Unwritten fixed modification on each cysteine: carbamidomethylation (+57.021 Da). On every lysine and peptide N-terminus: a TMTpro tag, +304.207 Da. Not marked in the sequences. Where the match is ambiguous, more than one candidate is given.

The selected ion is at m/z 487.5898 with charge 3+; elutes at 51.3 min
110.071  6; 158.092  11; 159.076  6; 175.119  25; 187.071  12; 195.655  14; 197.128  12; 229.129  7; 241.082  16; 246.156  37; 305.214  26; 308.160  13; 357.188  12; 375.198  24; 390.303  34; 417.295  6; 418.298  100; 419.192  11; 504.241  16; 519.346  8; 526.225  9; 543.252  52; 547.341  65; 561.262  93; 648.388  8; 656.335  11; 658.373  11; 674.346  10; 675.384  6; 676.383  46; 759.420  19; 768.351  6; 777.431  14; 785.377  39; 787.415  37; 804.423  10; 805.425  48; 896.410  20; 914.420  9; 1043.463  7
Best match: IEEE[Dehydrated]LGEEAR, likely; alternatively IEEELGE[Dehydrated]EAR, long shot
Protein match: Gamma-enolase (Eno2, P07323)
Position in protein: 413-422
Organism: Rattus norvegicus
Explained peaks (best match):
158.092	y1-NH3
159.076	int GE-CO
175.119	y1
187.071	int GE
229.129	y2-NH3
241.082	int EE[Dehydrated]
246.156	y2
305.214	intact tag
357.188	y3-H2O
375.198	y3
390.303	a1
418.298	b1
504.241	y4
519.346	a2
543.252	y5-H2O
547.341	b2
561.262	y5
648.388	a3
656.335	y6-H2O
658.373	b3-H2O
674.346	y6
676.383	b3
759.420	a4
768.351	y7-NH3
785.377	y7
787.415	b4
896.410	y8-H2O
914.420	y8
1043.463	y9

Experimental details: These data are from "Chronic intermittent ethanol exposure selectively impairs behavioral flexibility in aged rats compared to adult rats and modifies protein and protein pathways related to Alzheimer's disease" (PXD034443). The sample under study is from Rattus norvegicus. Sample details: material: hippocampus; time: aged (70 weeks old at start); tmt mix: ethanol gavage and water gavage rats; fraction: 24. Proteins were proteolysed with trypsin. The data come from Q Exactive HF.